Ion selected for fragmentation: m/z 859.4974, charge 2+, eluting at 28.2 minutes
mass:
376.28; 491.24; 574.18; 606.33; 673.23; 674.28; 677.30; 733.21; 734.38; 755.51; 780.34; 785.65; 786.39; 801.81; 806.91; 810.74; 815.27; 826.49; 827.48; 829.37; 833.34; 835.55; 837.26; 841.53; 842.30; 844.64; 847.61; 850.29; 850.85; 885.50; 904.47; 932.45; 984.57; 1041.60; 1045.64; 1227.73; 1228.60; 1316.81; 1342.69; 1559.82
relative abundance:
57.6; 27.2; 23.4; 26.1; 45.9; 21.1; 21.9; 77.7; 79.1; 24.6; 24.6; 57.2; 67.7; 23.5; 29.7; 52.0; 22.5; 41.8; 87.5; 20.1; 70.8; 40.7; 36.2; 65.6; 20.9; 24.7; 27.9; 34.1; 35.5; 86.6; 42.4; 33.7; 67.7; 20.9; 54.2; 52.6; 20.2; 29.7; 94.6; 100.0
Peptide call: (tmt)-GDATVLVVGADDK(tmt)
Certainty: 99%
Runners-up: none
Modifications: a TMT 6/10/11-plex tag on the N-terminus and a TMT 6/10/11-plex tag on K13
Chemical formula: C69[13C]8H130N16[15N]2O25
Error: +8.1 ppm
Matched intensity: 52%
Bond coverage: 10 of 12
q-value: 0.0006
Protein's organism: Escherichia coli
Order taken from the database: G1-D2, A3-T4
Explained peaks: 376.28 [y1], 491.24 [y2], 606.33 [y3], 677.30 [y4], 734.38 [y5], 833.34 [y6], 932.45 [y7], 1045.64 [y8], 1316.81 [y11], 574.18 [b4], 673.23 [b5], 786.39 [b6], 885.50 [b7], 984.57 [b8], 1041.60 [b9], 1227.73 [b11], 1342.69 [b12], 850.85 [p-H2O++], 674.28 [b5 M+1], 1228.60 [b11 M+1]

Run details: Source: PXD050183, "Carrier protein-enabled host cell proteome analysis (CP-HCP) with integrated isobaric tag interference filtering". Sample: Escherichia coli. DH5-alpha E. coli grown in LB, lysed, trypsin-digested, TMT-labelled and multiplexed with varying carrier proteome and BSA; analysed on Orbitrap Fusion by data-dependent MS2 or SPS-MS3 with real-time search. Digestion protease: trypsin. The spectra come from Orbitrap Fusion, and fragmentation was by CID. Fragment masses are of low resolution, good to about 0.5 m/z.